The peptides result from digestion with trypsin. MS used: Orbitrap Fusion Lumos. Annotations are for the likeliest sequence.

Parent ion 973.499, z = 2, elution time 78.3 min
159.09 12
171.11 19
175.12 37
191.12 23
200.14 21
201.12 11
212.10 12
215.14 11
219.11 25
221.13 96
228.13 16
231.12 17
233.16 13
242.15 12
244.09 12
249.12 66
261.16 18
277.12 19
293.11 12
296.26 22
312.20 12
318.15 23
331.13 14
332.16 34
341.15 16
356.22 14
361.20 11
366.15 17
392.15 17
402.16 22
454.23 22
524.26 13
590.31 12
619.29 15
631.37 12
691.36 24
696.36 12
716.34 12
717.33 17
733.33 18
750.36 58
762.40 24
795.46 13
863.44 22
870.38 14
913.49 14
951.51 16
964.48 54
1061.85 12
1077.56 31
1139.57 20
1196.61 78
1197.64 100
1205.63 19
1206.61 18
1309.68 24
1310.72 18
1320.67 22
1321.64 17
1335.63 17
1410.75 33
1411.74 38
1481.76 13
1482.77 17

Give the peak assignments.
175.12: y1 +R | 361.20: y2 +W | 524.26: y3 +Y | 750.36: y5 +PE | 863.44: y6 +L | 1139.57: y8 +YI | 1196.61: y9 +G | 1309.68: y10 +I | 1410.75: y11 +T | 1481.76: y12 +A | 171.11: b2 +VA | 318.15: b3 +M(ox) | 733.33: y5-NH3 | 619.29: b6-H2O | 964.48: precursor-H2O²⁺ | 366.15: AM(ox)F internal | 159.09: imm(W) | 1482.77: y12+i

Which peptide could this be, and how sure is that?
{"VAM(ox)FATIGYILPEYWR": "99%"}